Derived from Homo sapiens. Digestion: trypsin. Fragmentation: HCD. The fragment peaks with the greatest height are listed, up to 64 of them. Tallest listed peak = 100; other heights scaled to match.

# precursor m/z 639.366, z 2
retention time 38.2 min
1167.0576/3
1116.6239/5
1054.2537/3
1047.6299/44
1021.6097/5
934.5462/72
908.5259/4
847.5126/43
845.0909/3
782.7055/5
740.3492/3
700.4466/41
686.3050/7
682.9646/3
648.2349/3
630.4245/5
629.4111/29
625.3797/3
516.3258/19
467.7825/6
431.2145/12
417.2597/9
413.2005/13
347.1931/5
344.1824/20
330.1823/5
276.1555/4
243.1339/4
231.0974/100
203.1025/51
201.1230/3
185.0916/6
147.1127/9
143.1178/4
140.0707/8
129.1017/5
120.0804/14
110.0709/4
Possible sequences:
#1 TELSFALVNRK, probability 0.99
Formula: C57H96N16O17 | Calculated mass: 1276.7139 Da | Explained intensity: 85% | Backbone bonds with an ion: 8 of 10 | Taxon: Homo sapiens | Precursor neutral mass: 1276.717 Da
Peak annotations: {"147.11": "y(1)", "417.26": "y(3)", "516.33": "y(4)", "629.41": "y(5)", "700.45": "y(6)", "847.51": "y(7)", "934.55": "y(8)", "467.78": "y(8)²⁺", "1047.63": "y(9)", "231.10": "b(2)", "344.18": "b(3)", "431.21": "b(4)", "129.10": "y(1)-H2O", "413.20": "b(4)-H2O", "203.10": "a(2)", "201.12": "internal LS", "243.13": "internal EL", "120.08": "imm(F)"}